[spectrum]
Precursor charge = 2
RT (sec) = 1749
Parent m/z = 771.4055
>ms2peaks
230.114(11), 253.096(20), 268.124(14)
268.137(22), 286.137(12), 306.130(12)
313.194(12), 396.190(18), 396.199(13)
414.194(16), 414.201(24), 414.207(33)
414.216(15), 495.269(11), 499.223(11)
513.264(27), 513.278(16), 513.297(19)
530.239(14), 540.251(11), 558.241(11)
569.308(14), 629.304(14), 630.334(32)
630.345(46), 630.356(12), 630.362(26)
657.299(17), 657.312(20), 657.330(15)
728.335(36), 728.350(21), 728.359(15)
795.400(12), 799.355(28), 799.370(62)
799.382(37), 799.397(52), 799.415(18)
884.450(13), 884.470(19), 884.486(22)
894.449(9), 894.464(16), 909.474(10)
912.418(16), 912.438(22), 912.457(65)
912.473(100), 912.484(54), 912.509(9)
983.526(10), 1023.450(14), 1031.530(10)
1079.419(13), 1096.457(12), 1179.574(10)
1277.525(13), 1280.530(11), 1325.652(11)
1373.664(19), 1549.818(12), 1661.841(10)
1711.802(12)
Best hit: HDASFVAAIPSTQVV
Assignment confidence: 99%
Next best: none
Protein: Semaphorin-4A (SEMA4A, Q9H3S1)
Location: 229-243
Species: Homo sapiens
Observed mass: 1540.796 Da
Stretches of unproven order: H1-D2, A3-V6, P10-Q13
Ions assigned:
253.096: b2+
286.137: internal PST
414.201: internal PSTQ
513.264: internal PSTQV
629.304: a6+
630.345: y6+
657.299: b6+
728.335: b7+
799.370: b8+
894.449: b9-H2O+
912.457: b9+
1179.574: b12-H2O+
1325.652: b13+

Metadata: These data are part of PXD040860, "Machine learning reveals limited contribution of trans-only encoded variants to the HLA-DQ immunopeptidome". Sample from Homo sapiens. Recorded for this sample: run type: fraction series; strain: IHW09043; material: HLA-homozygous B lymphoblastoid cells; medium: RPMI with 15% fetal bovine serum and sodium pyruvate; extract: HLA-DQ-bound peptides (SPVL3 antibody affinity eluate); fraction: RP-HPLC fraction 22. No protease step here; the peptides were measured undigested. Analysis was carried out on TripleTOF 5600.